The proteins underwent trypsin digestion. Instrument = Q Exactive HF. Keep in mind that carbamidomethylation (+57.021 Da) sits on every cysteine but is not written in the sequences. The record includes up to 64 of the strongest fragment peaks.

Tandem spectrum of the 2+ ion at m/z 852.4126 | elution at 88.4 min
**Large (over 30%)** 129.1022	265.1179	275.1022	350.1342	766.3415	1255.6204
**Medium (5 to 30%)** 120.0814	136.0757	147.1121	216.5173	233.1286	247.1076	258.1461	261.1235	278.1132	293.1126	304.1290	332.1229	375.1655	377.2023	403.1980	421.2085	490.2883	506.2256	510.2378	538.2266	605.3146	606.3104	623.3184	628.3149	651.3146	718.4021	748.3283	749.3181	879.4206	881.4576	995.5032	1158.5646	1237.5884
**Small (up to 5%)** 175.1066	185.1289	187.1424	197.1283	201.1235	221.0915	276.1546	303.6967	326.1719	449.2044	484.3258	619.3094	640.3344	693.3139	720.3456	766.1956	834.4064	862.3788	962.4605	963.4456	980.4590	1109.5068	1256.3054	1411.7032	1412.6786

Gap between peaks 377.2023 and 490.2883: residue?
The interval measures 113.0860 and matches leucine or isoleucine (L/I), residue mass 113.0841.

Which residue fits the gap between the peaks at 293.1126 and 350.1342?
The distance between the peaks is 57.0216, which fits the residue mass of glycine (G), 57.0215.

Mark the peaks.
{"147.1121": "y1 +K", "276.1546": "y2 +E", "377.2023": "y3 +T", "490.2883": "y4 +I", "605.3146": "y5 +D", "718.4021": "y6 +L", "881.4576": "y7 +Y", "995.5032": "y8 +N", "1158.5646": "y9 +Y", "1255.6204": "y10 +P", "628.3149": "y10++", "1411.7032": "y12 +GV", "293.1126": "b2 +EY", "350.1342": "b3 +G", "449.2044": "b4 +V", "129.1022": "y1-H2O", "258.1461": "y2-H2O", "619.3094": "y10-H2O++", "275.1022": "b2-H2O", "332.1229": "b3-H2O", "265.1179": "a2", "421.2085": "a4", "197.1283": "VP internal", "221.0915": "YG internal", "233.1286": "PY-CO internal", "261.1235": "PY internal", "278.1132": "YN internal", "375.1655": "PYN internal", "506.2256": "NYLD internal", "538.2266": "PYNY internal", "651.3146": "PYNYL internal", "766.3415": "PYNYLD internal", "136.0757": "imm. Y"}

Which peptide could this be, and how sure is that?
EYGVPYNYLDITEK
Posterior probability: 99%

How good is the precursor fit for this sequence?
The deviation from the calculated m/z of 852.4118 is +1.0 ppm.

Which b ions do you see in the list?
b2, b3 and b4.

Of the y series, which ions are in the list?
y1, y2, y3, y4, y5, y6, y7, y8, y9, y10 and y12.